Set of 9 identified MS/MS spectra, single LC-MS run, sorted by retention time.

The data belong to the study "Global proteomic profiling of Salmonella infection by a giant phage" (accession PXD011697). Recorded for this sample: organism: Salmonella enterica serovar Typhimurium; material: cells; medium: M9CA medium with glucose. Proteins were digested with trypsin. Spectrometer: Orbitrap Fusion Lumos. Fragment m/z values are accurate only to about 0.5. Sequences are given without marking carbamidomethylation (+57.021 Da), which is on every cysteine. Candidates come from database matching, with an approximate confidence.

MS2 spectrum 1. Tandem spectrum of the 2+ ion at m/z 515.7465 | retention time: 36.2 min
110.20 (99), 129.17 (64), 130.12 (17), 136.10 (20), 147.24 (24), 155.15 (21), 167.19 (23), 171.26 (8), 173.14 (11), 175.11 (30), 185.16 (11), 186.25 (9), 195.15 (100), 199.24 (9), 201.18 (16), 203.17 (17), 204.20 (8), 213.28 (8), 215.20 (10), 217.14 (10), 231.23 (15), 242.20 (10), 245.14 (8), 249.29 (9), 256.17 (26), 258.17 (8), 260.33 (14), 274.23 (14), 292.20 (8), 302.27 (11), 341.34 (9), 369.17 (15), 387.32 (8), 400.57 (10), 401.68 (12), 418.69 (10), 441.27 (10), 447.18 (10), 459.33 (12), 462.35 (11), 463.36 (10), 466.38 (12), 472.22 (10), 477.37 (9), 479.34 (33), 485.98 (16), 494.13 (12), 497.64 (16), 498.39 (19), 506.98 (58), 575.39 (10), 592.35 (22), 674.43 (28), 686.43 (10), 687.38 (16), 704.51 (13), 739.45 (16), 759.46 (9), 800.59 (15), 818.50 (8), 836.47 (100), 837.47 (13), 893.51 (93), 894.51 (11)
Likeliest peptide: HGPFLGCSR
Confidence: 0.99
Alternatives: none found
Bond coverage: 6 of 8
Ions assigned: a2 = 167.19, y1 = 175.11, b2 = 195.15, y2-NH3 = 245.14, b3-H2O = 274.23, b3 = 292.20, y4 = 479.34, precursor-H2O 2+ = 506.98, y5 = 592.35, y6 = 739.45, y7-H2O = 818.50, y7 = 836.47, y7 isotope = 837.47, y8 = 893.51, y8 isotope = 894.51

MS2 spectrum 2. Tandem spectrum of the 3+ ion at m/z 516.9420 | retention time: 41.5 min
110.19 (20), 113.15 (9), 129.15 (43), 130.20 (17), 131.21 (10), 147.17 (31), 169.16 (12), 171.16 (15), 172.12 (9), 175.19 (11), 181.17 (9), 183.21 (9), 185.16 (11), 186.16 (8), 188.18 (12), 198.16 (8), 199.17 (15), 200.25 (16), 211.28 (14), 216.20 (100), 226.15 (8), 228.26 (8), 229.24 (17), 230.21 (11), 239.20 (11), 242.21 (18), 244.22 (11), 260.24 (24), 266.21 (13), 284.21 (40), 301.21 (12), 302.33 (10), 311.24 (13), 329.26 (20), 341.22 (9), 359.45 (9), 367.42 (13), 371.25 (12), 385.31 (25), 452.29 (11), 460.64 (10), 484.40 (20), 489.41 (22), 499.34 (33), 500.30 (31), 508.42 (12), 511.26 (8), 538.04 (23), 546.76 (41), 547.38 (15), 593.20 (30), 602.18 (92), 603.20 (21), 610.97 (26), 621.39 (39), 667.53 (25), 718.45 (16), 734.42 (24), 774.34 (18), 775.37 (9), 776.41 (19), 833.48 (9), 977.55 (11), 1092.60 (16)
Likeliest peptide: TNIQDGSVLHVTHK
Confidence: 0.99
Alternatives: none found
Bond coverage: 11 of 13
Ions assigned: imm. H = 110.19, y1-H2O = 129.15, y1 = 147.17, a2 = 188.18, b2-H2O = 198.16, b2-NH3 = 199.17, b2 = 216.20, y2-H2O = 266.21, y2 = 284.21, a3 = 301.21, b3-H2O or y5 2+ = 311.24, b3 = 329.26, y3 = 385.31, y4 = 484.40, y9 2+ = 489.41, precursor-H2O 3+ = 511.26, y10 2+ = 546.76, y11 2+ = 610.97, y5 = 621.39, y12 2+ = 667.53, y6 = 734.42, y7 = 833.48, y9 = 977.55, y10 = 1092.60

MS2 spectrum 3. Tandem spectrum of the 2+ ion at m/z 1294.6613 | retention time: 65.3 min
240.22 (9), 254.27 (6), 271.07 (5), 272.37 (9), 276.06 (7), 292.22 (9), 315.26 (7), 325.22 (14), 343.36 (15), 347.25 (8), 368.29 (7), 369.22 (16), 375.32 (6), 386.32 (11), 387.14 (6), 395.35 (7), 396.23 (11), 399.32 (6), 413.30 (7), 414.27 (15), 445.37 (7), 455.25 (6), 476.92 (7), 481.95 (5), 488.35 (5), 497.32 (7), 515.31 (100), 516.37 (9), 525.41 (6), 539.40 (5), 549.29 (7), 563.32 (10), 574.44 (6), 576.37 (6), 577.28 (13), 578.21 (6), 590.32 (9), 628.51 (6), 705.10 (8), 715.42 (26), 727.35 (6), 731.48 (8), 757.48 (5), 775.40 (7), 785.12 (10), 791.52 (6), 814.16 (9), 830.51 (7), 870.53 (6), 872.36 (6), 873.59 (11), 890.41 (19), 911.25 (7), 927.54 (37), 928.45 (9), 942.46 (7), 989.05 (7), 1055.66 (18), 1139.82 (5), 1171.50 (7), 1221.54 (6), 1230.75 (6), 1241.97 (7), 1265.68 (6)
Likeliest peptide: AASLAYQNAVTAVSADKPDSIPAAEK
Confidence: 0.99
Alternatives: none found
Bond coverage: 12 of 25
Ions assigned: y2 = 276.06, a4 = 315.26, b4-H2O = 325.22, b4 = 343.36, y3 = 347.25, a5 = 386.32, b5-H2O = 396.23, b5 = 414.27, y5-H2O = 497.32, y5 = 515.31, y5 isotope = 516.37, a6 = 549.29, b6 = 577.28, b6 isotope = 578.21, y6 = 628.51, y7 = 715.42, y8 = 830.51, b9-H2O = 872.36, b9-NH3 = 873.59, b9 = 890.41, y9 = 927.54, y9 isotope = 928.45, y10 = 1055.66

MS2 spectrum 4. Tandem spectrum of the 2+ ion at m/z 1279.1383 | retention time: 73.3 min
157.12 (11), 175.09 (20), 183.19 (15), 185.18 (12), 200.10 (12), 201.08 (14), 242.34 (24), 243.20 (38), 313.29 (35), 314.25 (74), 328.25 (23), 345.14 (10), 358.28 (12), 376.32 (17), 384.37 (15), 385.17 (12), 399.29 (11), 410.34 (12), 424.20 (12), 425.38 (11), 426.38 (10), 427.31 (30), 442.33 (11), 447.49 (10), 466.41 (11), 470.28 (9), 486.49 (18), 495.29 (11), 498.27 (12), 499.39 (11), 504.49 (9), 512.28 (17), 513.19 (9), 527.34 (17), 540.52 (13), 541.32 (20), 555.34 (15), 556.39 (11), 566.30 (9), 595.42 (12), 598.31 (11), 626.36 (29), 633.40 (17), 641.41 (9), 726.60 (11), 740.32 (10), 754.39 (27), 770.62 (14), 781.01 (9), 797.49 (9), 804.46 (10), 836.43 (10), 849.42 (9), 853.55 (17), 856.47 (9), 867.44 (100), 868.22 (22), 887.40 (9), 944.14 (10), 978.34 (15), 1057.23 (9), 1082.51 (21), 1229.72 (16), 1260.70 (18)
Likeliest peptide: LEALQAQVADAAFFSQPHEQTQK
Confidence: 0.99
Alternatives: none found
Bond coverage: 12 of 22
Ions assigned: b2 = 243.20, b3 = 314.25, y3-H2O = 358.28, y3 = 376.32, a4 = 399.29, b4 = 427.31, a5 = 527.34, b5 = 555.34, b6 = 626.36, y5 = 633.40, b7 = 754.39, b8-NH3 = 836.43, b8 = 853.55, y7 = 867.44, y9 = 1082.51, y10 = 1229.72

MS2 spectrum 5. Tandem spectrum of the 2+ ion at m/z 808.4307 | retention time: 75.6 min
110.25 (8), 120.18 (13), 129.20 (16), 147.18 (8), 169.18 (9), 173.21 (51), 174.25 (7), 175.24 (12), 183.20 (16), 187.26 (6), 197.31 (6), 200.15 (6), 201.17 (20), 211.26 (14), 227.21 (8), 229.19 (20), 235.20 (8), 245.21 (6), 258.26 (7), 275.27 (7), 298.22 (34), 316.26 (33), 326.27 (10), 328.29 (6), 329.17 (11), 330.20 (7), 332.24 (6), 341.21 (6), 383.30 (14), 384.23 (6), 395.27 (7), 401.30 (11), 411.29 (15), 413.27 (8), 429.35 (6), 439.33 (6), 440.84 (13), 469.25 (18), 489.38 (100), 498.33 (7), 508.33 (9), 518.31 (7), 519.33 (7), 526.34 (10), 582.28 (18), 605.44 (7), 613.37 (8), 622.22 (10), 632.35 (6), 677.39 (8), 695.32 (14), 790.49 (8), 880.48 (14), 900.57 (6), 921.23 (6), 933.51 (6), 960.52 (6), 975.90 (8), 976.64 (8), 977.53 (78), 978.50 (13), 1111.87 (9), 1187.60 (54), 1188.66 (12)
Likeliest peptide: LDSLPLPPGVTMGYR
Confidence: 0.99
Alternatives: none found
Bond coverage: 7 of 14
Ions assigned: y1 = 175.24, a2 = 201.17, b2-H2O = 211.26, b2 = 229.19, b3-H2O = 298.22, b3 = 316.26, y7-H2O 2+ = 383.30, y3 = 395.27, a4 = 401.30, b4-H2O = 411.29, b4 = 429.35, y8 2+ = 440.84, y9 2+ = 489.38, a5 = 498.33, b5-H2O or y4-H2O = 508.33, y4 or b5 = 526.34, y8 = 880.48, y9-NH3 = 960.52, y9 = 977.53, y9 isotope = 978.50, y11 = 1187.60, y11 isotope = 1188.66

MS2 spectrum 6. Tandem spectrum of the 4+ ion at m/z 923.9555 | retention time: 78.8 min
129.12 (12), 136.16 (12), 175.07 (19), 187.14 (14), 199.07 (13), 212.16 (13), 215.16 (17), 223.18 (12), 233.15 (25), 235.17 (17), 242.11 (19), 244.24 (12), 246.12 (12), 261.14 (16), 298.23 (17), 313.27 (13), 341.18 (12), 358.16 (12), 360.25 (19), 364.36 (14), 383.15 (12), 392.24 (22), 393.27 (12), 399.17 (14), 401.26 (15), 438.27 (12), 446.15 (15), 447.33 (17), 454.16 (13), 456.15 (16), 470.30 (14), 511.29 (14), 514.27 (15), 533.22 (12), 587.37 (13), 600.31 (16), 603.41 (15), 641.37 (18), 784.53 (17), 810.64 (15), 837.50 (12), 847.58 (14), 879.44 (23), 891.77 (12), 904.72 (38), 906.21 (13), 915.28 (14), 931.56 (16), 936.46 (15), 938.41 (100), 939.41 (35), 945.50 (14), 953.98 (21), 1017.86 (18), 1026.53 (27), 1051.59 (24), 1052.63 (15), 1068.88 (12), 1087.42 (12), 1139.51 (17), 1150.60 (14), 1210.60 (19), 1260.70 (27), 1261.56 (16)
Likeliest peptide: YVEVHRPLSPEEEQNVQTM(ox)PYVLPAEFTAFR
Confidence: 0.90
Alternatives: none found
Bond coverage: 11 of 30
Ions assigned: imm. Y = 136.16, y1 = 175.07, a2 = 235.17, b3 = 392.24, y5 = 641.37, b6 = 784.53, b14 2+ = 847.58, b15 2+ = 904.72, y8 = 938.41, y8 isotope = 939.41, b16 2+ = 953.98, y9 = 1051.59, y9 isotope = 1052.63, b18 2+ = 1068.88, y10 = 1150.60

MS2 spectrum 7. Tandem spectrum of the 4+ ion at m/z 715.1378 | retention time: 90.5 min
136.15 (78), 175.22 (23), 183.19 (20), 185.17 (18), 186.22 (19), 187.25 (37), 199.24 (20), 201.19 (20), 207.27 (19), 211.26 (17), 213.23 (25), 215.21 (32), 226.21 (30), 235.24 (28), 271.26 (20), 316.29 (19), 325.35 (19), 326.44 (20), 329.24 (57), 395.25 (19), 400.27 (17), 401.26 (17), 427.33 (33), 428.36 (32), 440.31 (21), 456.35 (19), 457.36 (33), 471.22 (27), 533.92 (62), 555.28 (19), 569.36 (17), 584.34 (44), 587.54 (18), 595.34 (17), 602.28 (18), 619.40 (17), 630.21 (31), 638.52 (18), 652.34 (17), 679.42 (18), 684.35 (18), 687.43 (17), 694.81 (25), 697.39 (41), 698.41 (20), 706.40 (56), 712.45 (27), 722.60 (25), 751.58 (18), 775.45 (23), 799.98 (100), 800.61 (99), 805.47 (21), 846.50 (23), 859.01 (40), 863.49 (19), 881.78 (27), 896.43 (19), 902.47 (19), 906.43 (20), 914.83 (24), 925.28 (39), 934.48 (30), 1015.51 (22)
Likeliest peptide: AAQPQVDEGLSYPLLQQLLAQHPGKR
Confidence: 0.99
Alternatives: none found
Bond coverage: 12 of 25
Ions assigned: imm. Y = 136.15, y1 = 175.22, b3 = 271.26, y4-NH3 = 440.31, y4 = 457.36, y14 3+ = 533.92, b6 = 595.34, y11 2+ = 638.52, y6 = 722.60, y13 2+ = 751.58, y7-H2O = 775.45, y14 2+ = 799.98, y15 2+ = 881.78, b9 = 896.43, y8 = 906.43, y16 2+ = 925.28

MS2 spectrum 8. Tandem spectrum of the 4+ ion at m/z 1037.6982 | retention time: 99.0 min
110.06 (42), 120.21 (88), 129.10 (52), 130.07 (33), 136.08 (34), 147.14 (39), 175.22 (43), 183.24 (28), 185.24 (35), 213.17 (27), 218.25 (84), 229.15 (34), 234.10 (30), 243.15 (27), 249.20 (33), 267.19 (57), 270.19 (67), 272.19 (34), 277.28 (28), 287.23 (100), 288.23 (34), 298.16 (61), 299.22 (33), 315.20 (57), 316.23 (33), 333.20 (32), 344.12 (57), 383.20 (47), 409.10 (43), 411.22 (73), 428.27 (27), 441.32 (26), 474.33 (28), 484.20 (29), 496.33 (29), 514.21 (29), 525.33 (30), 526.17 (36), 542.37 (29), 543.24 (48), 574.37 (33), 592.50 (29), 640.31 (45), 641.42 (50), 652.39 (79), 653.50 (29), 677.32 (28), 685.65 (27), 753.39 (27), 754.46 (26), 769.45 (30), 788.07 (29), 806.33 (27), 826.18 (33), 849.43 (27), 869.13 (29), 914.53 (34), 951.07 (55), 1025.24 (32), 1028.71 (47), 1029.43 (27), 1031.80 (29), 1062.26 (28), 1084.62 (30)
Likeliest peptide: QWLDDLGM(ox)NFFECDTCQALHLPHM(ox)QNFDGVYDAK
Confidence: 0.90
Alternatives: none found
Bond coverage: 10 of 33
Ions assigned: imm. H = 110.06, imm. F = 120.21, imm. Y = 136.08, y1 = 147.14, y2 = 218.25, a2 = 287.23, y5 2+ or b2-NH3 = 298.16, b2 = 315.20, y3 = 333.20, b3 = 428.27, y4 = 496.33, b4-H2O = 525.33, b4 = 543.24, b5-H2O = 640.31, y6 = 652.39, y6 isotope = 653.50, b6-H2O = 753.39, y20 3+ = 788.07, y21 3+ or y14 2+ = 826.18, y8 = 914.53

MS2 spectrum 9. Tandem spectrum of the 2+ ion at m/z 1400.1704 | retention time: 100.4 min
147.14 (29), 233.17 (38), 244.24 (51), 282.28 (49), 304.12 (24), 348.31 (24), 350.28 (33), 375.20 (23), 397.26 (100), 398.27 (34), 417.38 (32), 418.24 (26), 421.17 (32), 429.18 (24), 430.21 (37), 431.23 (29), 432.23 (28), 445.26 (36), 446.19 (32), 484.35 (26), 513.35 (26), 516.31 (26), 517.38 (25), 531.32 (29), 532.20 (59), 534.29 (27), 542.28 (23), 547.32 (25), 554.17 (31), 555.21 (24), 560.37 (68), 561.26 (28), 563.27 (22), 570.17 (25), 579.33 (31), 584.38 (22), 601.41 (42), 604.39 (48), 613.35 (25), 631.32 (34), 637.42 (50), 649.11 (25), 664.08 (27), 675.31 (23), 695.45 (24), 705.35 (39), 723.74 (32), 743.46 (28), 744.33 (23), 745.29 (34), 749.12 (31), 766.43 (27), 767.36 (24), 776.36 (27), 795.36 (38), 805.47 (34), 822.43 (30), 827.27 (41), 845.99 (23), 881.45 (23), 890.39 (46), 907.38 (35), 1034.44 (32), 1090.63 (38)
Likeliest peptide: YPLADYALTPDM(ox)AIVDANLVM(ox)DMPK
Confidence: 0.85
Alternatives: YPLADYALTPDM(ox)AIVDANLVMDM(ox)PK 0.05
Same sequence; the site is what is uncertain.
Bond coverage: 8 of 24
Ions assigned (top candidate): y1 = 147.14, a2 = 233.17, y2 = 244.24, y3 = 375.20, b4 = 445.26, b5-H2O = 542.28, b5 = 560.37, b5 isotope = 561.26, y5 = 637.42, a6 = 695.45, b6-H2O = 705.35, a7 = 766.43, b7-H2O = 776.36, b8 = 907.38, y9 = 1034.44